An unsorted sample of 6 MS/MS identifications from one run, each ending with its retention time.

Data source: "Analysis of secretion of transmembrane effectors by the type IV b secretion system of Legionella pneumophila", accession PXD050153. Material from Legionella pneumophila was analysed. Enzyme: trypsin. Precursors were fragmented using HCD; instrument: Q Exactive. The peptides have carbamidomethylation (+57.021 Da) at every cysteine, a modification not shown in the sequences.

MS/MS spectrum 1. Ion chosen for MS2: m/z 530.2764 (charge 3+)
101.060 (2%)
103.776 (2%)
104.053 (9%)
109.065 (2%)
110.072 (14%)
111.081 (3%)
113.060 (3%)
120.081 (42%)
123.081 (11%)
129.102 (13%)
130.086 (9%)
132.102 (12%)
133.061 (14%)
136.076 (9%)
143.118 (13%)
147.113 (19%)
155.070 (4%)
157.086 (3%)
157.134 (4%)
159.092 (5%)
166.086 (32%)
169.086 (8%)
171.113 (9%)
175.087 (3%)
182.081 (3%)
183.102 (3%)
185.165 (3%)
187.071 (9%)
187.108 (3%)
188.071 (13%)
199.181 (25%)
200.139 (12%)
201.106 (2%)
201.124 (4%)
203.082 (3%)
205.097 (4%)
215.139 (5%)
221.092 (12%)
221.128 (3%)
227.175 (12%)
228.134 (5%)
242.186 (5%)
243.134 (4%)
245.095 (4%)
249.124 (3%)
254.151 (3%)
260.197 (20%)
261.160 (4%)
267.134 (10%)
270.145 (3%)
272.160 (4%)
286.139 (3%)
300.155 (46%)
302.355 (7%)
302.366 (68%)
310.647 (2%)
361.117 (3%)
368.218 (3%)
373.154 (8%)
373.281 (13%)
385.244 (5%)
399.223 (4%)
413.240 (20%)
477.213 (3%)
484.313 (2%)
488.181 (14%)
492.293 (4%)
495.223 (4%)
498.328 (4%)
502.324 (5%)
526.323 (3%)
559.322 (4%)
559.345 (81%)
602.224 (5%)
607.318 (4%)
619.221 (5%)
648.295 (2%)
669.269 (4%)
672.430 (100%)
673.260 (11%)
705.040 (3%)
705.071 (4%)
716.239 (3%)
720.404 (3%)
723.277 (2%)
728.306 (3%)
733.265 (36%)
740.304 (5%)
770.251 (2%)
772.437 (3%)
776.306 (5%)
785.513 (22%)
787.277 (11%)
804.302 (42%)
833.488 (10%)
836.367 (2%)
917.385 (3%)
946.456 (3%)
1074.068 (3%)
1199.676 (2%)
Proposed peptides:
#1 M[+15.9949]PMQDNALLGELLK, probability 0.95
Assigned peaks:
  147.113 y1+
  260.197 y2+
  373.281 y3+
  502.324 y4+
  559.345 y5+
  672.430 y6+
  785.513 y7+
  245.095 b2+
  619.221 b5+
  733.265 b6+
  804.302 b7+
  917.385 b8+
  129.102 y1-H2O+
  130.086 y1-NH3+
  242.186 y2-H2O+
  484.313 y4-H2O+
  669.269 b6-CH4SO+
  716.239 b6-NH3+
  740.304 b7-CH4SO+
  787.277 b7-NH3+
  776.306 a7+
  300.155 int(LGE)
  413.240 int(LLGE)
  104.053 imm M
tR = 45.4 min

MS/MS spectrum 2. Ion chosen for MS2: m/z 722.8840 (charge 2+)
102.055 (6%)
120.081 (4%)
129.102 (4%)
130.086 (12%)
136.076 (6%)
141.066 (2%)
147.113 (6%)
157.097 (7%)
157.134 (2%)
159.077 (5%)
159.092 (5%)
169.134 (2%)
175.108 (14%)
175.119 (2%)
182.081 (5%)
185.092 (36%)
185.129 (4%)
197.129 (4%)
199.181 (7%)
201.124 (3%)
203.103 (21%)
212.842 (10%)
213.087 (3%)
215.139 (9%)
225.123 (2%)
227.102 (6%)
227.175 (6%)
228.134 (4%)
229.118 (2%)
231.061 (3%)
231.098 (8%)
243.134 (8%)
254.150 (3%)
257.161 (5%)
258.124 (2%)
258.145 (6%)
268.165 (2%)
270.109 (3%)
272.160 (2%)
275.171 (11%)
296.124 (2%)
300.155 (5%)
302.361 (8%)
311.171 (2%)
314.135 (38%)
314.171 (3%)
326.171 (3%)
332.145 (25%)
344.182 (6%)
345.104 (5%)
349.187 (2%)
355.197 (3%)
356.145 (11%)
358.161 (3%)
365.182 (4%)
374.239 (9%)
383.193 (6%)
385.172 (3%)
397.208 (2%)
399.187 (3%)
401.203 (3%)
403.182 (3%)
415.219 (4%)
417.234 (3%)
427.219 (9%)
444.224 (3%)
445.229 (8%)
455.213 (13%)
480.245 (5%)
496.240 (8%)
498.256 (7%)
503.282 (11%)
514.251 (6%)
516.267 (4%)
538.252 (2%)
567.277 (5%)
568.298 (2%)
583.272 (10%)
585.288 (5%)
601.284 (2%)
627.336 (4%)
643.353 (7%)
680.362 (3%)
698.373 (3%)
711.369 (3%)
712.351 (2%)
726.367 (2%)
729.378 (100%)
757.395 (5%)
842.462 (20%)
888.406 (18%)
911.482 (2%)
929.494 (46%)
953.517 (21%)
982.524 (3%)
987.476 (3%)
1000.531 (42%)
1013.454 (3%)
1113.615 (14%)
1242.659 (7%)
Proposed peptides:
#1 TTELASLPEEVQK, probability 0.99
Assigned peaks:
  147.113 y1+
  275.171 y2+
  374.239 y3+
  503.282 y4+
  729.378 y6+
  842.462 y7+
  929.494 y8+
  1000.531 y9+
  1113.615 y10+
  1242.659 y11+
  203.103 b2+
  332.145 b3+
  445.229 b4+
  516.267 b5+
  129.102 y1-H2O+
  130.086 y1-NH3+
  257.161 y2-H2O+
  258.145 y2-NH3+
  711.369 y6-H2O+
  712.351 y6-NH3+
  911.482 y8-H2O+
  982.524 y9-H2O+
  185.092 b2-H2O+
  314.135 b3-H2O+
  427.219 b4-H2O+
  498.256 b5-H2O+
  585.288 b6-H2O+
  698.373 b7-H2O+
  175.108 a2+
  417.234 a4+
  141.066 int(AS-H2O)
  157.134 int(LA-CO)
  159.077 int(AS)
  185.129 int(LA)
  201.124 int(SL)
  213.087 int(TE-H2O)
  215.139 int(EL-CO)
  225.123 int(EL-H2O)
  227.102 int(PE)
  228.134 int(VQ)
  229.118 int(EV)
  231.098 int(TE)
  243.134 int(EL)
  254.150 int(LAS-H2O)
  272.160 int(LAS)
  314.171 int(ELA)
  326.171 int(TEL-H2O)
  344.182 int(TEL)
  356.145 int(PEE)
  358.161 int(EEV)
  401.203 int(ELAS)
  415.219 int(TELA)
  455.213 int(PEEV)
  583.272 int(PEEVQ)
  102.055 imm E
tR = 28.0 min

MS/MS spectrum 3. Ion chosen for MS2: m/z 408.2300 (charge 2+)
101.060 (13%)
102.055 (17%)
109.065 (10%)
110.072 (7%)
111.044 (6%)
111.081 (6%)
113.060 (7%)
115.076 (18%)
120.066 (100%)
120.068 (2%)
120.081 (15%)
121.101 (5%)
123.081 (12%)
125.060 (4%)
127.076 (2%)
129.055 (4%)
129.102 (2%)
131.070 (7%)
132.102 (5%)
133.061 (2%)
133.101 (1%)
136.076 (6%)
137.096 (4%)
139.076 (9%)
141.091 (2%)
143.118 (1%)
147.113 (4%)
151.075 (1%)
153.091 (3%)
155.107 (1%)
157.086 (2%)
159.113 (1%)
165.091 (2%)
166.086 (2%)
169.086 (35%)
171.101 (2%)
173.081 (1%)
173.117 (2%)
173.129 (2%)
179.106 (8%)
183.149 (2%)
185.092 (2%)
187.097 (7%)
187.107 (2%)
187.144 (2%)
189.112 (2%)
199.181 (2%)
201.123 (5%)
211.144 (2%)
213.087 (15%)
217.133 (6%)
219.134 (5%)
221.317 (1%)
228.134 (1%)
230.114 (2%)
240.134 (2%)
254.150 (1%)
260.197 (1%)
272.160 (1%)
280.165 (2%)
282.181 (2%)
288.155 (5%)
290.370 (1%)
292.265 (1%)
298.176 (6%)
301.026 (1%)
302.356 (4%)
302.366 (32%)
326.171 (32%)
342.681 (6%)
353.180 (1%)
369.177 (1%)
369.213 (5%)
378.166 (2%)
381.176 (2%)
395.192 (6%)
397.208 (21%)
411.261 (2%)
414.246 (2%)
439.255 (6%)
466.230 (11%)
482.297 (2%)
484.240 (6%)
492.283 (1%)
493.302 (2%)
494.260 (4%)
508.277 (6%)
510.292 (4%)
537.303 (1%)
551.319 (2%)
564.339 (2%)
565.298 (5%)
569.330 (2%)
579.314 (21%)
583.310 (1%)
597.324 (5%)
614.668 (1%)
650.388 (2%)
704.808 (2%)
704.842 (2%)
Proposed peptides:
#1 LPDLASVT, probability 0.98
Assigned peaks:
  120.066 y1+
  219.134 y2+
  211.144 b2+
  326.171 b3+
  439.255 b4+
  510.292 b5+
  597.324 b6+
  102.055 y1-H2O+
  201.123 y2-H2O+
  288.155 y3-H2O+
  492.283 b5-H2O+
  579.314 b6-H2O+
  183.149 a2+
  298.176 a3+
  411.261 a4+
  482.297 a5+
  569.330 a6+
  254.150 int(LAS-H2O)
  272.160 int(LAS)
  397.208 int(PDLA)
  484.240 int(PDLAS)
  583.310 int(PDLASV)
tR = 35.0 min

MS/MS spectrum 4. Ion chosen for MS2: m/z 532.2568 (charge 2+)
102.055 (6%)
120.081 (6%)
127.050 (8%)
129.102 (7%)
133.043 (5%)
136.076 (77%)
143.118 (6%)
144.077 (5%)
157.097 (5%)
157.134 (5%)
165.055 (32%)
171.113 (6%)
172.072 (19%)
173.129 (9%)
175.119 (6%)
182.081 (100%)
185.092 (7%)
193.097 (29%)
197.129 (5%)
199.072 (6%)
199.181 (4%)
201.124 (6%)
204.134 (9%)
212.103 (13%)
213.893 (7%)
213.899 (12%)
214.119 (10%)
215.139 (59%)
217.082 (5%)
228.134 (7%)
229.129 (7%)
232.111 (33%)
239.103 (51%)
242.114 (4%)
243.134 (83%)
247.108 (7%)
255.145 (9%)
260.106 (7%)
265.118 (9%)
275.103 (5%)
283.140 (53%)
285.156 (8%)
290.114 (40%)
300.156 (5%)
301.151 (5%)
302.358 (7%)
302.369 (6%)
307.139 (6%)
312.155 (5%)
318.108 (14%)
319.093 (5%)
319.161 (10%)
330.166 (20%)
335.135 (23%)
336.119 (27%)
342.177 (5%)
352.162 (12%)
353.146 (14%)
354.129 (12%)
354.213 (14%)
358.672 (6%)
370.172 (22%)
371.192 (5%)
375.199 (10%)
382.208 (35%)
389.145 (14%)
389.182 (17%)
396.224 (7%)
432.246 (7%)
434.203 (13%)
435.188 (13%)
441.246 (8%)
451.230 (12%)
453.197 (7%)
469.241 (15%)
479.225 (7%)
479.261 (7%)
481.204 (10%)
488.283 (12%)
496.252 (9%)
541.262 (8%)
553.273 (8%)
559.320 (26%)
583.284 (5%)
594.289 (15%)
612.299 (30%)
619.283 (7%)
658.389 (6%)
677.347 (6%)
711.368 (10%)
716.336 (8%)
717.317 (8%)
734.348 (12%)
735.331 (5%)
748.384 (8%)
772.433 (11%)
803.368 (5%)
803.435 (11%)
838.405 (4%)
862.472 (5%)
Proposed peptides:
#1 LESPGGAVNGY, probability 0.99
Assigned peaks:
  182.081 y1+
  239.103 y2+
  353.146 y3+
  734.348 y8+
  243.134 b2+
  330.166 b3+
  541.262 b6+
  612.299 b7+
  711.368 b8+
  335.135 y3-H2O+
  336.119 y3-NH3+
  434.203 y4-H2O+
  435.188 y4-NH3+
  717.317 y8-NH3+
  803.368 y9-H2O+
  312.155 b3-H2O+
  594.289 b7-H2O+
  215.139 a2+
  212.103 int(PGG)
  228.134 int(GAV)
  242.114 int(SPG)
  283.140 int(PGGA)
  285.156 int(AVN)
  342.177 int(GAVN)
  382.208 int(PGGAV)
  496.252 int(PGGAVN)
  102.055 imm E
  136.076 imm Y
tR = 23.5 min

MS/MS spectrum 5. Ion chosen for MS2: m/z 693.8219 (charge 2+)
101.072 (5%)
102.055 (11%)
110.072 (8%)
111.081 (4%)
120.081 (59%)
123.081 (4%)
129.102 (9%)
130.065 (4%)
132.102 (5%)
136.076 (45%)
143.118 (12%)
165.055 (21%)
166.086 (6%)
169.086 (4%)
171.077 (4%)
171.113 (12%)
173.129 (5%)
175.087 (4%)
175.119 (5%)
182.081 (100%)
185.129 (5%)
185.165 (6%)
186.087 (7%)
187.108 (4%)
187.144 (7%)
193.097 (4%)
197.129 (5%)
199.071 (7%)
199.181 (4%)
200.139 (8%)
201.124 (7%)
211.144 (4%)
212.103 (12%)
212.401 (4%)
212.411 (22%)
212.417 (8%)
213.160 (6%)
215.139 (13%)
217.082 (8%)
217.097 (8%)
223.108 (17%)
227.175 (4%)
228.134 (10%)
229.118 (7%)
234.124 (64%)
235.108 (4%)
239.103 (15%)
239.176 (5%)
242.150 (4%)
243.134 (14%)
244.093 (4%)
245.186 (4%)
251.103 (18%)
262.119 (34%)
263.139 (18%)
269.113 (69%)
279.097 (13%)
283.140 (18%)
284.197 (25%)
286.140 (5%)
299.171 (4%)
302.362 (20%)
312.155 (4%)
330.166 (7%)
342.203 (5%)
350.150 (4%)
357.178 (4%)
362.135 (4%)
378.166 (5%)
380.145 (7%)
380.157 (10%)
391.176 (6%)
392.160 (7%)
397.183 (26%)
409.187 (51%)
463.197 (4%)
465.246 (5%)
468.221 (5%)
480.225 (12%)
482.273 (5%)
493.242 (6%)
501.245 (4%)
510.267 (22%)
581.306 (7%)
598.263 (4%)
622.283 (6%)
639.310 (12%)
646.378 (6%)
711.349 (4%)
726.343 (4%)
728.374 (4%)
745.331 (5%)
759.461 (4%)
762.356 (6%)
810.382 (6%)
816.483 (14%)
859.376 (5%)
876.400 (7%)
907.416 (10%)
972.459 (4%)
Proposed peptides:
#1 NFFAPNANIESY, probability 0.99
Assigned peaks:
  182.081 y1+
  269.113 y2+
  907.416 y8+
  262.119 b2+
  409.187 b3+
  480.225 b4+
  762.356 b7+
  876.400 b8+
  251.103 y2-H2O+
  380.145 y3-H2O+
  391.176 b3-H2O+
  392.160 b3-NH3+
  463.197 b4-NH3+
  745.331 b7-NH3+
  859.376 b8-NH3+
  972.459 b9-NH3+
  234.124 a2+
  186.087 int(NA)
  199.071 int(ES-H2O)
  200.139 int(NI-CO)
  212.103 int(PN)
  215.139 int(IE-CO)
  217.082 int(ES)
  228.134 int(NI)
  243.134 int(IE)
  283.140 int(APN)
  299.171 int(ANI)
  312.155 int(IES-H2O)
  330.166 int(IES)
  357.178 int(NIE)
  397.183 int(PNAN)
  510.267 int(PNANI)
  639.310 int(PNANIE)
  102.055 imm E
  120.081 imm F
  136.076 imm Y
tR = 41.7 min

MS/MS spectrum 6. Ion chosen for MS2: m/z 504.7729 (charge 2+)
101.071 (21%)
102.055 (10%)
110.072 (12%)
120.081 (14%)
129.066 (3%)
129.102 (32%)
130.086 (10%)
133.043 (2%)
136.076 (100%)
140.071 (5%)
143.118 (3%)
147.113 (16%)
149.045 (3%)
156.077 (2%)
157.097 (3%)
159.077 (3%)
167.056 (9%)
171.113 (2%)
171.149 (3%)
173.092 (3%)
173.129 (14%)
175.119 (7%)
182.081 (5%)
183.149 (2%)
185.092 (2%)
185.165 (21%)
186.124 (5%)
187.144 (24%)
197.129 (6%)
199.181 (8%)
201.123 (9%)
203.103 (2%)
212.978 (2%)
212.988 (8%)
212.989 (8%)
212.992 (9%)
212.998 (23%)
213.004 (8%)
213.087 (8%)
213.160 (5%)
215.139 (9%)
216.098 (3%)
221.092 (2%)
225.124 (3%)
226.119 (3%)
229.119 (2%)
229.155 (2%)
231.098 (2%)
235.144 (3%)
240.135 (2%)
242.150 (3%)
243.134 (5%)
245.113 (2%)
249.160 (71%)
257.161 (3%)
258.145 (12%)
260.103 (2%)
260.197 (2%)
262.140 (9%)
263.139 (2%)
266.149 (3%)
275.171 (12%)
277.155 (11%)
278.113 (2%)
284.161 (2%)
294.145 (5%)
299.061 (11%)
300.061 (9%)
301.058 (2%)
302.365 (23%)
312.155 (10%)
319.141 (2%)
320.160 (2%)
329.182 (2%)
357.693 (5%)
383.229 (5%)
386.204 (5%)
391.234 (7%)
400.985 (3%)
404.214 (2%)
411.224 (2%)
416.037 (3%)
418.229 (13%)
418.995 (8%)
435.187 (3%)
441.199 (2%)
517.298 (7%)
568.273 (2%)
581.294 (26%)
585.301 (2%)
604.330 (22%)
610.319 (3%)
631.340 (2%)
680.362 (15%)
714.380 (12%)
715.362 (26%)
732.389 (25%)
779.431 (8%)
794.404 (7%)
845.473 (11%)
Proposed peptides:
#1 YLQSLEQK, probability 0.99
Assigned peaks:
  147.113 y1+
  275.171 y2+
  404.214 y3+
  517.298 y4+
  604.330 y5+
  732.389 y6+
  845.473 y7+
  277.155 b2+
  129.102 y1-H2O+
  130.086 y1-NH3+
  257.161 y2-H2O+
  258.145 y2-NH3+
  386.204 y3-H2O+
  714.380 y6-H2O+
  715.362 y6-NH3+
  357.693 y6-H2O++
  249.160 a2+
  329.182 int(LQS)
  101.071 imm Q
  102.055 imm E
  136.076 imm Y
tR = 17.2 min